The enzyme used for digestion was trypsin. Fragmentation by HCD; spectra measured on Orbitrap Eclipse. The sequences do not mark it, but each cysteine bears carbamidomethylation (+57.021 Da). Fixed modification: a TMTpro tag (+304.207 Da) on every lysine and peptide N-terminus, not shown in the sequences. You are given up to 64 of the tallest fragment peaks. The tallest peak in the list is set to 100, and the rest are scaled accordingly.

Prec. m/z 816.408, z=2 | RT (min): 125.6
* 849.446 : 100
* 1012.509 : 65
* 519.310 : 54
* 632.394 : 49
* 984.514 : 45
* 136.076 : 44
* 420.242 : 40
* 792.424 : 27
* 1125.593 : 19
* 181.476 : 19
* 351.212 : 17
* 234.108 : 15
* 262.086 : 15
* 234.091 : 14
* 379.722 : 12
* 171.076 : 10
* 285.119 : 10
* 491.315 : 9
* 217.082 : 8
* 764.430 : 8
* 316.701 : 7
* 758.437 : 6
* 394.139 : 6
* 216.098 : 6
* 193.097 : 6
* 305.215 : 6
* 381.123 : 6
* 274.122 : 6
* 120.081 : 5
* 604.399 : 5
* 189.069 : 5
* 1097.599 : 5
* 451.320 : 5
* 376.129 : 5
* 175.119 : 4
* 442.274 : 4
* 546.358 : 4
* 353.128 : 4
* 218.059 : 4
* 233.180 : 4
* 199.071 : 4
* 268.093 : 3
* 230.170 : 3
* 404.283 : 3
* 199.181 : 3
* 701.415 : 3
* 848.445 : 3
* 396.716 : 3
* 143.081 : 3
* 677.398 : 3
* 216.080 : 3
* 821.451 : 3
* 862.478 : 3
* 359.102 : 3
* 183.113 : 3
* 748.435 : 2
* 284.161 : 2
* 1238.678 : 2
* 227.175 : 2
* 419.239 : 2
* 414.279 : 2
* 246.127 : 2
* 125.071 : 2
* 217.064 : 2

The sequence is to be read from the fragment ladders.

Since the precursor at m/z 816.408 has charge 2+, its neutral mass is 1630.801 Da.

Take a proton (1.007) as the start and read the b series from the N-terminus:
b1 420.242: +419.235 = D with the terminal +304.21
b2 519.310: +99.068 = V
b3 632.394: +113.084 = L/I
b4 792.424: +160.030 = C(+57.02)
b5 849.446: +57.022 = G
b6 1012.509: +163.063 = Y
b7 1125.593: +113.084 = L/I
b8 1238.678: +113.085 = L/I
Whole peptide (MH+, less water) minus the last b ion: 375.12 = a stretch of undetermined residues

These singly charged ions give only part of the sequence: DVLCGYLL<375.12>. L is written for L/I.

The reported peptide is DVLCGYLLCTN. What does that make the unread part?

375.12 = C(+57.02)TN (calculated 375.121)
Total: 1630.802 Da calculated, 1630.801 Da from the precursor.

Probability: 99%
Peak annotations: Y immonium = 136.076, internal LL-CO = 199.181, y2-H2O = 216.098, y2-NH3 = 217.082, internal CG = 218.059, internal LL = 227.175, internal CT-CO = 234.091, y2 = 234.108, internal LC-CO = 246.127, internal CT = 262.086, internal LC = 274.122, cleaved tag = 305.215, y3-H2O = 376.129, internal CGY = 381.123, y3 = 394.139, b1 = 420.242, a2 = 491.315, b2 = 519.310, a3 = 604.399, b3 = 632.394, a4 = 764.430, b4 = 792.424, a5 = 821.451, b5 = 849.446, a6 = 984.514, b6 = 1012.509, a7 = 1097.599, b7 = 1125.593, b8 = 1238.678